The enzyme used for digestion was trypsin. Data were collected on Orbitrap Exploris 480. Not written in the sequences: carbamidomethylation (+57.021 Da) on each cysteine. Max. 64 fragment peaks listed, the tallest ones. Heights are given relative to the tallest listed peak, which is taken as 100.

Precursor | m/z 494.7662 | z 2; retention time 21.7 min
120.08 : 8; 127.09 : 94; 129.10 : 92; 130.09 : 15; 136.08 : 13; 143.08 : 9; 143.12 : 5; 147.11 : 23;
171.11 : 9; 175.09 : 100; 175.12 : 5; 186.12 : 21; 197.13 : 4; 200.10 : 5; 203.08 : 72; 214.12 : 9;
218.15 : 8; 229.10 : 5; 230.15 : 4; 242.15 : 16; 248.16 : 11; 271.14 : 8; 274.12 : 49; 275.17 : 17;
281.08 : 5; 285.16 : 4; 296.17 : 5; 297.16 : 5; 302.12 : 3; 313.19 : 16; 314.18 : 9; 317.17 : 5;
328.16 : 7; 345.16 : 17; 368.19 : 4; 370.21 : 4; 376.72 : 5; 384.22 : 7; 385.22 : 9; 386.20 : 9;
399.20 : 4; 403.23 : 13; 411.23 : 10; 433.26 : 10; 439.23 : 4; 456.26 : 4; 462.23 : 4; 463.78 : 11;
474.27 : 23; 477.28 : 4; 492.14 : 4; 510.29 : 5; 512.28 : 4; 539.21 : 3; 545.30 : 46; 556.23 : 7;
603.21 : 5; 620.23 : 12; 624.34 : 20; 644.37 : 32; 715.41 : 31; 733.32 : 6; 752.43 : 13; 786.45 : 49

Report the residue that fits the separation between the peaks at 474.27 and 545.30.
Taking the difference yields 71.03, in agreement with alanine (A), residue mass 71.04.

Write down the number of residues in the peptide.
11 residues long.

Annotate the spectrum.
218.15 y2 | 275.17 y3 | 403.23 y4 | 474.27 y5 | 545.30 y6 | 644.37 y7 | 715.41 y8 | 786.45 y9 | 203.08 b2 | 274.12 b3 | 345.16 b4 | 385.22 y4-H2O | 386.20 y4-NH3 | 175.09 a2 | 317.17 a4 | 143.08 internal AA | 143.12 internal AV-CO | 171.11 internal AV | 186.12 internal GK | 200.10 internal AQ | 242.15 internal AAV | 271.14 internal AAQ | 313.19 internal AAVA | 314.18 internal QGK | 370.21 internal VAAQ

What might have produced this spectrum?
AMAAVAAQGKA (prob. 99%)

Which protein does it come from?
Phosphoglycerate mutase (pgam2, A0A8P4GI10), residues 243 to 253.

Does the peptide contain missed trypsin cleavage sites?
1 missed: after K10.

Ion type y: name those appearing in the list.
y2, y3, y4, y5, y6, y7, y8 and y9.

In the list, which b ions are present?
b2, b3 and b4.